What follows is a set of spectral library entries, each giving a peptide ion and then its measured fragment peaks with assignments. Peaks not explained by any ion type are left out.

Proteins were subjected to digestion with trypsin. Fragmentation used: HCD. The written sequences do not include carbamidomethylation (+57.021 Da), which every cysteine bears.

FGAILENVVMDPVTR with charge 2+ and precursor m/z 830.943
175.120 10 y1
201.124 12 internal VT
205.097 31 b2
215.140 15 internal LE-CO
243.135 9 internal LE
276.135 59 b3
343.161 8 internal ENV
361.225 23 a4
389.219 25 b4
472.289 100 y4
507.258 11 y9-NH3^2
587.318 10 y5
718.361 22 y6
817.426 51 y7
916.495 16 y8
1013.515 8 y9-NH3
1030.542 37 y9
1159.573 43 y10
1272.671 39 y11
1456.806 10 y13
Assignment confidence: 99%

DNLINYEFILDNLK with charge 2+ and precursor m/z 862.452
212.068 14 b2-H2O
228.134 9 internal NL
230.077 100 b2
315.166 7 a3
343.161 39 b3
374.238 12 y3
456.247 8 b4
489.267 13 y4
602.352 15 y5
715.428 7 y6
991.536 11 y8
1154.608 13 y9
1268.656 26 y10
1381.745 14 y11
Assignment confidence: 99%